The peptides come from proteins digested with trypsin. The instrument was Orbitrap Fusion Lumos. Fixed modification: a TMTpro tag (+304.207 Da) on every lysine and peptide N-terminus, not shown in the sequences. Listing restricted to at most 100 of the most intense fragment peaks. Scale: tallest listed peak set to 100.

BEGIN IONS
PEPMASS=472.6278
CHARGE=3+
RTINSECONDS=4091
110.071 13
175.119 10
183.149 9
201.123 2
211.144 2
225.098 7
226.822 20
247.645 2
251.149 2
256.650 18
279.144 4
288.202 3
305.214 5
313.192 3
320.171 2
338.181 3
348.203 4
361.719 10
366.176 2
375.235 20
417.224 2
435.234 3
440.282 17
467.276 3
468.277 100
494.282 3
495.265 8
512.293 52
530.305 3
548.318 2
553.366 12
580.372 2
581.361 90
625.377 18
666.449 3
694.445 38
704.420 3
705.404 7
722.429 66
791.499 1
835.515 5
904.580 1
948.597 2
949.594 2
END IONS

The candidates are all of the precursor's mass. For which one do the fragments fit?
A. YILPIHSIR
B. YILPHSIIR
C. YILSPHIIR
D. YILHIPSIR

A = YILPIHSIR.

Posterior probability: 99%
Fragment ions: 468.28 is b1, 581.36 is b2, 722.43 is y6, 512.29 is y4, 694.45 is b3, 375.24 is y3, 256.65 is y4++, 625.38 is y5, 440.28 is a1, 110.07 is imm H, 553.37 is a2, 175.12 is y1, 361.72 is y6++, 183.15 is int(LP-CO), 495.27 is y4-NH3, 225.10 is int(HS), 705.40 is y6-NH3, 305.21 is cleaved tag, 835.52 is y7, 348.20 is int(PIH), 435.23 is int(PIHS), 494.28 is y4-H2O, 288.20 is y2, 313.19 is y5++, 338.18 is int(IHS), 666.45 is a3, 704.42 is y6-H2O, 211.14 is int(LP), 247.65 is y4-H2O++, 251.15 is int(IH), 320.17 is int(IHS-H2O), 201.12 is int(SI), 949.59 is y8 13C, 948.60 is y8, 548.32 is int(PIHSI), 904.58 is b5, 791.50 is b4